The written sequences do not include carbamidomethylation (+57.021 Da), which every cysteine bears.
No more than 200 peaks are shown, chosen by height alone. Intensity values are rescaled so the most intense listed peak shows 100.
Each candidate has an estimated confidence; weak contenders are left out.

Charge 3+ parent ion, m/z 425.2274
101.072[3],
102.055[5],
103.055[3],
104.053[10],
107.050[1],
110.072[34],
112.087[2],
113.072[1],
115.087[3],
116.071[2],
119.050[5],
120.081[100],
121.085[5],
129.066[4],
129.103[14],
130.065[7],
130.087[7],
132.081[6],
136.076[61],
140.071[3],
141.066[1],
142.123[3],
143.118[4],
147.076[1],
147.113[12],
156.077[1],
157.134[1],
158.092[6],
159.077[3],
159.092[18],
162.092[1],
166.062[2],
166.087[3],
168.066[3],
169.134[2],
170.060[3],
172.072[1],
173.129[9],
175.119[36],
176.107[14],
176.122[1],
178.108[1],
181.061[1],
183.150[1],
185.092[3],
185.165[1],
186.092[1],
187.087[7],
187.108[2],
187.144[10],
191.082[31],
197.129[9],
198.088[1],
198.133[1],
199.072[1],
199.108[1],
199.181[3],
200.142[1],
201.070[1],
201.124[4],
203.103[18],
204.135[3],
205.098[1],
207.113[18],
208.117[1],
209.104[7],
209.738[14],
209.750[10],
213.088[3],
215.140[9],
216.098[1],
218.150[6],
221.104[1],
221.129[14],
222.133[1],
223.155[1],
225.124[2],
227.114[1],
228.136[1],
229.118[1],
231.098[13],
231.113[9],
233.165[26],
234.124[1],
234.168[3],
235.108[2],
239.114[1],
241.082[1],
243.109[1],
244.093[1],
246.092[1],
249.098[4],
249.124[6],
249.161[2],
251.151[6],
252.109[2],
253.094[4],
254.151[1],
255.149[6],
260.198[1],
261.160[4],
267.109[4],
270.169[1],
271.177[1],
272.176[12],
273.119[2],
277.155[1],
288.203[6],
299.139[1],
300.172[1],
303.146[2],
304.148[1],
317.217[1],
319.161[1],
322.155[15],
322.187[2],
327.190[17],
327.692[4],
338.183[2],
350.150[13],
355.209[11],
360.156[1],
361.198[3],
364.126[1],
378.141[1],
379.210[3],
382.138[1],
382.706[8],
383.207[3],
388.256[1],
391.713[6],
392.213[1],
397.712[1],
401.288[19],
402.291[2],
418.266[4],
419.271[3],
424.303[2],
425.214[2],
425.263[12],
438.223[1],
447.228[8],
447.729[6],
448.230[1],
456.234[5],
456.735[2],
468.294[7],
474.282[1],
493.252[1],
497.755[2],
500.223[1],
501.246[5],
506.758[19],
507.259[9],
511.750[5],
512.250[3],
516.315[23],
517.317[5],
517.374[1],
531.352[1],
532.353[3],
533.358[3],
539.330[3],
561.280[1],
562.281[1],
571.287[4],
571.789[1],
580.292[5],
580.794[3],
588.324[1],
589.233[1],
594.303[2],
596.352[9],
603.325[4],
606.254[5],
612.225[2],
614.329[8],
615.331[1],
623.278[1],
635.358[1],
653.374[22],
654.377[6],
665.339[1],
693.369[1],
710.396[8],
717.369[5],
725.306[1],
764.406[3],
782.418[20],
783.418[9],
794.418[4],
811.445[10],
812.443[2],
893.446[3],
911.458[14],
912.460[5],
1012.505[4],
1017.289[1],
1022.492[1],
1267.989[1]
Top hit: YWITNGALHAK
Chance of being right: 99%
Modifications: none; Molecular formula: C60H88N16O15; Calculated mass: 1272.6615 Da; Matched intensity: 22%; Cleavages seen: 9 of 10; Observed mass: 1272.660 Da; Order taken from the database: Y1-W2
Fragment matches:
* 110.072 = H immonium
* 129.103 = y1-H2O
* 130.087 = y1-NH3
* 136.076 = Y immonium
* 147.113 = y1
* 159.092 = W immonium
* 178.108 = y3++
* 201.124 = y2-NH3
* 218.150 = y2
* 243.109 = internal NGA
* 270.169 = y5++
* 273.119 = internal TNG
* 322.155 = a2
* 322.187 = internal ALH
* 338.183 = y3-NH3
* 350.150 = b2
* 355.209 = y3
* 379.210 = internal GALH
* 397.712 = y8-NH3++
* 468.294 = y4
* 539.330 = y5
* 596.352 = y6
* 693.369 = y7-NH3
* 710.396 = y7
* 794.418 = y8-NH3
* 811.445 = y8
* 812.443 = y8 isotope
Likely also present: IFTEEHDLLR, charge 3, m/z 424.89; its peaks: y1 175.119, b2 261.160, y2 288.203, y3 401.288, y4 516.315, y5 653.374, y6 782.418, y7 911.458, y8 1012.505

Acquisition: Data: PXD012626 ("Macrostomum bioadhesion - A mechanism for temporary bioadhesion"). Organism(s): Macrostomum lignano. Sample details: strain: DV1; material: tail tissue; extract: deglycosylated. For digestion, trypsin was used. Data were collected with HCD fragmentation on Q Exactive.